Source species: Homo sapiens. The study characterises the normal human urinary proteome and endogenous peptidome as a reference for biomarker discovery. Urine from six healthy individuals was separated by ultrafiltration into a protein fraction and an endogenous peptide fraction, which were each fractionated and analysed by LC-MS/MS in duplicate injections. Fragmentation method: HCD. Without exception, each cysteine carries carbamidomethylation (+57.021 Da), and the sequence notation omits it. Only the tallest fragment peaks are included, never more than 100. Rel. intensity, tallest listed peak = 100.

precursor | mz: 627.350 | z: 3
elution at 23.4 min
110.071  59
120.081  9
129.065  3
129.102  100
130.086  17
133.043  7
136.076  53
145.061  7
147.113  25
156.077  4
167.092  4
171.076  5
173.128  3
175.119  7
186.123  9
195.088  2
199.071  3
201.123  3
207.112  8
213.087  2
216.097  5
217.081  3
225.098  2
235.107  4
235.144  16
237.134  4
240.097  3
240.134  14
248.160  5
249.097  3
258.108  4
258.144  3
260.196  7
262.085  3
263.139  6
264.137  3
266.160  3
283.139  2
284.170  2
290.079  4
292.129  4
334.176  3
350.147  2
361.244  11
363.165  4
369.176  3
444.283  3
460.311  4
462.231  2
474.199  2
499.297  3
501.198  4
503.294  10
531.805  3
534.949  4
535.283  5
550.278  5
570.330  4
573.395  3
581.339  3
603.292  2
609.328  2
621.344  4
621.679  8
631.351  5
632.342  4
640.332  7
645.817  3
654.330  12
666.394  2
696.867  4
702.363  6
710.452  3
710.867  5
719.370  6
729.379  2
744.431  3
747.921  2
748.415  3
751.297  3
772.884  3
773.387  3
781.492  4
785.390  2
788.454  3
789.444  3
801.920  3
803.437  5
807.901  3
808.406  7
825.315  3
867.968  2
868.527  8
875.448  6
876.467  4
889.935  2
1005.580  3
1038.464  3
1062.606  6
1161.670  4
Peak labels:
| m/z | ion |
|---|---|
| 110.071 | H immonium |
| 129.102 | y1-H2O |
| 130.086 | y1-NH3 |
| 136.076 | Y immonium |
| 147.113 | y1 |
| 167.092 | GH-CO internal |
| 173.128 | VT-CO internal |
| 195.088 | GH internal |
| 201.123 | VT internal |
| 207.112 | YA-CO internal |
| 225.098 | HS internal |
| 235.107 | YA internal |
| 240.097 | EQ-H2O internal |
| 240.134 | b2-H2O |
| 258.108 | EQ internal |
| 258.144 | b2 |
| 260.196 | y2 |
| 292.129 | QY internal |
| 334.176 | YAV internal |
| 361.244 | y3 |
| 363.165 | QYA internal |
| 369.176 | b3-NH3 |
| 460.311 | y4 |
| 462.231 | QYAV internal |
| 503.294 | y9 2+ |
| 531.805 | y10 2+ |
| 550.278 | b10 2+ |
| 573.395 | y5 |
| 581.339 | y11 2+ |
| 621.344 | precursor-H2O 3+ |
| 621.679 | precursor-NH3 3+ |
| 645.817 | b12-NH3 2+ |
| 654.330 | b12 2+ |
| 666.394 | y13 2+ |
| 710.452 | y6 |
| 710.867 | b13 2+ |
| 719.370 | b6 |
| 747.921 | y14 2+ |
| 781.492 | y7 |
| 801.920 | b15-H2O 2+ |
| 803.437 | y15-NH3 2+ |
| 868.527 | y8 |
| 876.467 | y16 2+ |
| 1005.580 | y9 |
| 1062.606 | y10 |
| 1161.670 | y11 |
What it could be:
1. KEQYAVVGHSAHIVTLK 0.99
Modifications: none
Calculated mass: 1879.0316 Da
Cleavages seen: 15 of 16
From protein: Attractin (ATRN, O75882)
Species: Homo sapiens
Observed mass: 1879.028 Da